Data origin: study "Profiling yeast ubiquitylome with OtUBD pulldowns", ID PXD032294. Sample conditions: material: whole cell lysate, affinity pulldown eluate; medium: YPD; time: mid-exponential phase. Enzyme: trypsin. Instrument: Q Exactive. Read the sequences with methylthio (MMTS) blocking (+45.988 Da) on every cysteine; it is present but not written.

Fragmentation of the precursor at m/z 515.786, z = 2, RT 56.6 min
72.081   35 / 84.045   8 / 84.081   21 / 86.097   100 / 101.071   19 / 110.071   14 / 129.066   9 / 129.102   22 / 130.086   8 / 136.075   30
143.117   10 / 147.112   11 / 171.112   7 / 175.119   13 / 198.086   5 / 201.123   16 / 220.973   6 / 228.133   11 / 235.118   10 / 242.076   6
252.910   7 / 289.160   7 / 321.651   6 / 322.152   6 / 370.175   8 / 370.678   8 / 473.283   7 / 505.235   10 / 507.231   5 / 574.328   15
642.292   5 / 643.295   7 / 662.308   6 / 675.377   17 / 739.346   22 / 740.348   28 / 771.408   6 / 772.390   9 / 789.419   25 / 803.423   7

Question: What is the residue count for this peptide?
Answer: 10 amino acid residues.

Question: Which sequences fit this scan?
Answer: AGINTTLNAR
Estimated confidence: 99%

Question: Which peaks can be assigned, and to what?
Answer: y1+ (175.119); y4+ (473.283); y5+ (574.328); y6+ (675.377); y7+ (789.419); b2+ (129.066); y7-H2O+ (771.408); y7-NH3+ (772.390); a2+ (101.071); immonium L/I (86.097)

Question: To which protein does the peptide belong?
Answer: DNA replication licensing factor MCM7 (MCM7, P38132), residues 551 to 560.